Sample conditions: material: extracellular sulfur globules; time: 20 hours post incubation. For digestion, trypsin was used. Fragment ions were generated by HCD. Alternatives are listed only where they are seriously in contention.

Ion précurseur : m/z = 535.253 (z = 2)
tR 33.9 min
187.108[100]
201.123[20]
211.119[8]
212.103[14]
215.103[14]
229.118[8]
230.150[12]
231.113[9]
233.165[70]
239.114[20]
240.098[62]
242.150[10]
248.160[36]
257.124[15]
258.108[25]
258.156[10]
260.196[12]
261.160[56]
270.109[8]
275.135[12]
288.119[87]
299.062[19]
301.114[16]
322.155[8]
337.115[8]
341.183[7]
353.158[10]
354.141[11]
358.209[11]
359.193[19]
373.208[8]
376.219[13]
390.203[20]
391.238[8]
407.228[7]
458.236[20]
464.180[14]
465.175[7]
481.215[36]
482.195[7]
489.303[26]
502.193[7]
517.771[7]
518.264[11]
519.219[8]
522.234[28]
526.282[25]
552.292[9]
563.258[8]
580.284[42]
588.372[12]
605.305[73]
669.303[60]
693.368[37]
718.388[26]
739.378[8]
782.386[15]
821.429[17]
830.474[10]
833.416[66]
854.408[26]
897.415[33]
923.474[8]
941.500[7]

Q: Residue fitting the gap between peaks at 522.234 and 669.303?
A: Observed 147.069, residue mass 147.068, matched to phenylalanine (F).

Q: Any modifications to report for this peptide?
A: Yes, it has oxidation on M8.

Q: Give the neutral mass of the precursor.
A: In daltons, 1068.491, from (m/z − 1.00728) × 2.

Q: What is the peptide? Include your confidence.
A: TADIFAEM(ox)R
Certainty: confident

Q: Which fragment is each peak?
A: b(3) (288.119), y(5)-CH4SO (605.305), y(7)-CH4SO (833.416), y(5) (669.303), y(7) (897.415), y(4) (522.234), y(6)-CH4SO (718.388), y(4)-CH4SO (458.236), y(6) (782.386), y(2)-CH4SO (258.156), y(2) (322.155), b(3)-H2O (270.109)

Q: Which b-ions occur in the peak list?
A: b3.

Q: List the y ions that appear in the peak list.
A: y2, y4, y5, y6 and y7.

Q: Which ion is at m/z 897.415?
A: You are looking at y(7) at m/z 897.415, which corresponds to the last 7 residues (DIFAEMR), charge 1+.